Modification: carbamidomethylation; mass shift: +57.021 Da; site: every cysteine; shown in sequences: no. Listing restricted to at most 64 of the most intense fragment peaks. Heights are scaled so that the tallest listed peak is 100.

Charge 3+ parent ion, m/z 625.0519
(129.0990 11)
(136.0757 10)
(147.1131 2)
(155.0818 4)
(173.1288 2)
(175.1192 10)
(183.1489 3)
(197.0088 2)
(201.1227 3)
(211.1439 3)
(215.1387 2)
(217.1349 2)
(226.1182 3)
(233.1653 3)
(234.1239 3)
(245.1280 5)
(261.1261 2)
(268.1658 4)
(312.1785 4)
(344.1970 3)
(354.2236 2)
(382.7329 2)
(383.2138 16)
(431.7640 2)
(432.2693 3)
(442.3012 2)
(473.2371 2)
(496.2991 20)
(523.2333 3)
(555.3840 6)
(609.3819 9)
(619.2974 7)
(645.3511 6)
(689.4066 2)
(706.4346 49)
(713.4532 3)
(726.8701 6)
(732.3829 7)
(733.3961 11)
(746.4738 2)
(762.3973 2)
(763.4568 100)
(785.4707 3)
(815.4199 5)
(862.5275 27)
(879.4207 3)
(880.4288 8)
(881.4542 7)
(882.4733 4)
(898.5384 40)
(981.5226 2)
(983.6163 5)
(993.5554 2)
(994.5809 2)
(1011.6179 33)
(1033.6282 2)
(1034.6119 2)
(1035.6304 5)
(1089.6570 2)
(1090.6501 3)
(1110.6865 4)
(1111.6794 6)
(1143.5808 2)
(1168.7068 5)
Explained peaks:
mz,ion
175.1192,y_1
312.1785,y_2
383.2138,y_3
496.2991,y_4
609.3819,y_5
706.4346,y_6
763.4568,y_7
862.5275,y_8
431.7640,y_8++
1089.6570,y_11
442.3012,b_4
555.3840,b_5
713.4532,b_7
898.5384,b_10
1011.6179,b_11
1110.6865,b_12
689.4066,y_6-NH3
994.5809,b_11-NH3
983.6163,a_11
155.0818,internal GP
173.1288,internal SI-CO
183.1489,internal PL-CO
201.1227,internal SI
211.1439,internal PL
215.1387,internal IT
268.1658,internal GPL
Putative peptide: KSILITGAGGLVGPLLAHR, 99%
Modifications: none
Monoisotopic mass: 1872.1309 Da
Matched intensity: 69%
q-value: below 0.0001
Protein match: NAD-dependent epimerase/dehydratase domain-containing protein (SMACR_09186, A0A8S8ZFX3)
Residues: 6-24
Precursor neutral mass: 1872.134 Da

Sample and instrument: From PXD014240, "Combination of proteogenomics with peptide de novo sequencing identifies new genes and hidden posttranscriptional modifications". The sample material stems from Sordaria macrospora. Sample details: strain: R19027 (wild type); genotype: wild type; genome: PRJNA391581; material: mycelium; time: 7 days; medium: BMM liquid medium; method: trypsin digestion, pH 8. Peptides were produced with trypsin as the protease.